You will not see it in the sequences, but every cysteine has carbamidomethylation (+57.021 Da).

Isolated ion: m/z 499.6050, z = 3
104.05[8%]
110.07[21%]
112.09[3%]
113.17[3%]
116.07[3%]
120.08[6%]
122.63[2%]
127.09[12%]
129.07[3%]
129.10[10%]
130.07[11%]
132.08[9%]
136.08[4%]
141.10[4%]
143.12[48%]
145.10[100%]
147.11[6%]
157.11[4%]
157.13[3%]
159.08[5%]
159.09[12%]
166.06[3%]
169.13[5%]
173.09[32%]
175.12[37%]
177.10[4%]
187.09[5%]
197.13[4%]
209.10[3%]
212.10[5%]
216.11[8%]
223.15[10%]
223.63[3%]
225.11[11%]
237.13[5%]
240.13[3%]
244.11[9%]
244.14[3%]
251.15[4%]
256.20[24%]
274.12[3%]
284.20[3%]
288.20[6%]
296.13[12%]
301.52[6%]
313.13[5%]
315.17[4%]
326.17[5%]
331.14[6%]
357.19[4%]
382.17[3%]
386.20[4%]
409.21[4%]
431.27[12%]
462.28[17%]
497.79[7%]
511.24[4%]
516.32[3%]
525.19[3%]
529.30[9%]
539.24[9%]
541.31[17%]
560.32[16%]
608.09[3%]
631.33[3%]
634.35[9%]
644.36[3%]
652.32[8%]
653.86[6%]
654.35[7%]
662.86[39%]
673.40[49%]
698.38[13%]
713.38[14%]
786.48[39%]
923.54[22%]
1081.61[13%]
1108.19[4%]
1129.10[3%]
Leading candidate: TAGWSAHILEQKR
Reliability: 0.99
Elemental formula: C66H105N21O19; Matched intensity: 65%; Bonds covered: 11 of 12; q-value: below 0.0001; Neutral mass: 1495.793 Da
Peak assignments: 110.07 [Imm-H] | 112.09 [Imm-R-NH3] | 129.07 [AG internal] | 145.10 [a2] | 157.11 [y1-H2O] | 159.08 [SA internal] | 159.09 [Imm-W] | 173.09 [b2] | 175.12 [y1] | 209.10 [AH internal] | 212.10 [b3-H2O] | 216.11 [GW-CO internal] | 223.15 [HI-CO internal] | 244.11 [GW internal] | 251.15 [HI internal] | 274.12 [WS internal] | 296.13 [SAH internal] | 313.13 [GWS-H2O internal] | 331.14 [GWS internal] | 386.20 [EQK internal] | 431.27 [y3] | 462.28 [y7^2] | 497.79 [y8^2] | 541.31 [y9^2] | 560.32 [y4] | 634.35 [y10^2] | 653.86 [y11-H2O^2] | 654.35 [y11-NH3^2] | 662.86 [y11^2] | 673.40 [y5] | 698.38 [y12^2] | 786.48 [y6] | 923.54 [y7] | 1081.61 [y9]

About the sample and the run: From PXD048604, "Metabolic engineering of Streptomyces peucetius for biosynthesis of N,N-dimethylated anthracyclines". Sample origin: Streptomyces peucetius subsp. caesius. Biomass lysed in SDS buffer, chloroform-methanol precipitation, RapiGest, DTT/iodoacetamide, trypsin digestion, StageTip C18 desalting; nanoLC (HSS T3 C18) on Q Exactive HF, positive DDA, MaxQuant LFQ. Protease for the digest: trypsin. Acquisition: HCD on Q Exactive HF.